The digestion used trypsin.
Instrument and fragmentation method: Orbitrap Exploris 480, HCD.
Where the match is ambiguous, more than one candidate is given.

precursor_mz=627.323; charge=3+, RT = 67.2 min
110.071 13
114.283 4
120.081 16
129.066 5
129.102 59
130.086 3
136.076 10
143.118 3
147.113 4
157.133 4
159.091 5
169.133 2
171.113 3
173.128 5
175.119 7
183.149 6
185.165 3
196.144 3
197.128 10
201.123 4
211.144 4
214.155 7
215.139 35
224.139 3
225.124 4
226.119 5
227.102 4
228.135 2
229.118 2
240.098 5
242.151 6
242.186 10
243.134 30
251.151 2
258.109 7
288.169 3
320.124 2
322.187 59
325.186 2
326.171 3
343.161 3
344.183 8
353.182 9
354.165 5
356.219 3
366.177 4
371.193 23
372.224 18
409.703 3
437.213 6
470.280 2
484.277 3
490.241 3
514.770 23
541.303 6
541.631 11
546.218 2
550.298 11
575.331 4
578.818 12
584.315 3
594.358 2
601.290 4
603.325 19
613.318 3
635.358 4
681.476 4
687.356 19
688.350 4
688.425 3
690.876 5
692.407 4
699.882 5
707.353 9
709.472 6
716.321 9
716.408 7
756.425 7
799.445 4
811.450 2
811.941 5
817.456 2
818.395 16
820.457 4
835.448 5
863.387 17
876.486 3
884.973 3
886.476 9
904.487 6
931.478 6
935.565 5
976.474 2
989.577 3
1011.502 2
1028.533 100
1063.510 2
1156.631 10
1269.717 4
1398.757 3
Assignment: ERGFIITSIFDNDPQK
Estimated confidence: very high, 99%
Competing matches: n/a
Mods: none | Elemental formula: C84H130N22O27 | Intensity explained: 25% | Bond coverage: 10 of 15 | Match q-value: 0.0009 | Precursor neutral mass: 1878.947 Da
Explained peaks:
129.102 y1-H2O+
687.356 y12-NH3++
603.325 b5+
372.224 y3+
863.387 y7+
120.081 immonium F
886.476 b8-H2O+
716.321 y6+
716.408 b6+
904.487 b8+
147.113 y1+
601.290 y5+
575.331 a5+
799.445 b7-H2O+
688.350 b12-H2O++
130.086 y1-NH3+
490.241 b4+
817.456 b7+
1063.510 y9+
976.474 y8+